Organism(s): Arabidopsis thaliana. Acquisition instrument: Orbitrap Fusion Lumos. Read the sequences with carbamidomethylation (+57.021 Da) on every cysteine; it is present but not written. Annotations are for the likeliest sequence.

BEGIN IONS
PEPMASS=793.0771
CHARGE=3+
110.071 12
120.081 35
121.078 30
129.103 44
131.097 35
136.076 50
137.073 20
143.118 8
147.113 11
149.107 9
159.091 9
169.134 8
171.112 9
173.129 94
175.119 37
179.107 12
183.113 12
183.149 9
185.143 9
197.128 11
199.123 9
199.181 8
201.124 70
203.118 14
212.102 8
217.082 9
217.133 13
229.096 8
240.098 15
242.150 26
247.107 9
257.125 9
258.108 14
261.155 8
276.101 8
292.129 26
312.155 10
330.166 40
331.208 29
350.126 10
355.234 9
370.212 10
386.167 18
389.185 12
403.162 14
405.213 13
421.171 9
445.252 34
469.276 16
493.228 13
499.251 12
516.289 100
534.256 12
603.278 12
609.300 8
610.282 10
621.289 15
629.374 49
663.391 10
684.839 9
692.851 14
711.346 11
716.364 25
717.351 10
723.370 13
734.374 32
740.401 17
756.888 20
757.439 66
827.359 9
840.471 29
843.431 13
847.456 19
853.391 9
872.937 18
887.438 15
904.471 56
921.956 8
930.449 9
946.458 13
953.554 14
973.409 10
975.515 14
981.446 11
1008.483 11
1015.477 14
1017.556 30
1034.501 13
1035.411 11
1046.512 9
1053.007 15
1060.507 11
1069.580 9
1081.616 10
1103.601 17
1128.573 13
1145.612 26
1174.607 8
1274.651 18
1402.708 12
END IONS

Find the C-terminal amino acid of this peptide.
R = arginine.

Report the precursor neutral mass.
With 1.00728 as the proton mass, (m/z − 1.00728) × 3 = 2376.209 Da.

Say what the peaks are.
175.119 y1 +R, 331.208 y3 +GV, 445.252 y4 +N, 516.289 y5 +A, 629.374 y6 +L, 757.439 y7 +Q, 904.471 y8 +M(+15.99), 1017.556 y9 +L, 1145.612 y10 +Q, 1274.651 y11 +E, 1402.708 y12 +Q, 201.124 b2 +SL, 330.166 b3 +E, 493.228 b4 +Y, 621.289 b5 +Q, 734.374 b6 +L, 847.456 b7 +L, 975.515 b8 +Q, 740.401 y7-NH3, 840.471 y8-CH4SO, 887.438 y8-NH3, 953.554 y9-CH4SO, 1081.616 y10-CH4SO, 1128.573 y10-NH3, 692.851 y12-H2O(2+), 756.888 y13-H2O(2+), 183.113 b2-H2O, 312.155 b3-H2O, 603.278 b5-H2O, 716.364 b6-H2O, 717.351 b6-NH3, 173.129 a2, 240.098 QE-H2O internal, 242.150 QL internal, 257.125 QQ internal, 258.108 QE internal, 276.101 M(+15.99)Q internal, 292.129 YQ internal, 355.234 QLL internal, 370.212 LQQ internal, 386.167 QQE internal, 389.185 QLM(+15.99) internal, 403.162 EYQ-H2O internal, 405.213 YQL internal, 421.171 EYQ internal, 499.251 LQQE internal, 534.256 LEYQ internal, 136.076 immonium Y

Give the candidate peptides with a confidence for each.
SLEYQLLQQEQLM(+15.99)QLANGVR (prob. 0.99)

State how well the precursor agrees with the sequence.
We calculate m/z 793.0775, so the error is -0.5 ppm.